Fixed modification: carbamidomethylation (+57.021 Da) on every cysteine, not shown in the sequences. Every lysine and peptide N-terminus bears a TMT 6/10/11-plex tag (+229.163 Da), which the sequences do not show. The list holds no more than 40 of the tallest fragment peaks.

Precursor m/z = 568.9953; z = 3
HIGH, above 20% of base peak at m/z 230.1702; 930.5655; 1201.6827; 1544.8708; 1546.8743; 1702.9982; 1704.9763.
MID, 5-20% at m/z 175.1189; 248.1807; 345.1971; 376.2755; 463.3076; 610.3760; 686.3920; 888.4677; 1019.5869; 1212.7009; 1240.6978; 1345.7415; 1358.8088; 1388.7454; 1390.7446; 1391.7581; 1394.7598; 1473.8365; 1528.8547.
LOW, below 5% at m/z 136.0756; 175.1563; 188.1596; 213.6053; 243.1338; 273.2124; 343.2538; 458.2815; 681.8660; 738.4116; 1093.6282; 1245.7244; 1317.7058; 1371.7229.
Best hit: LVEDMENKIR, probability 90%
PTMs: only the fixed ones
Calculated monoisotopic mass: 1703.9646 Da
Precursor mass error: -0.3 ppm
Bond coverage: 3 of 9
Taxon: Homo sapiens
Precursor neutral mass: 1703.964 Da
Order not fixed by the main ion series: V2-D4, M5-I9
Assignments:
- 230.1702: cleaved tag
- 1704.9763: prec
- 1019.5869: y6
- 686.3920: b4
- 175.1189: y1
- 343.2538: b1
- 681.8660: y9++

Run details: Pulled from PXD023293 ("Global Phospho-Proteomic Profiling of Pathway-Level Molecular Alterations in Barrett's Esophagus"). The sample was prepared from Homo sapiens. Recorded for this sample: material: esophageal biopsy; multiplexed: Barrett's esophagus, paired adjacent normal and non-Barrett's control biopsies. Proteolysis: trypsin. Instrument = Q Exactive HF-X. Note that fragments of known charge are reported as if singly charged.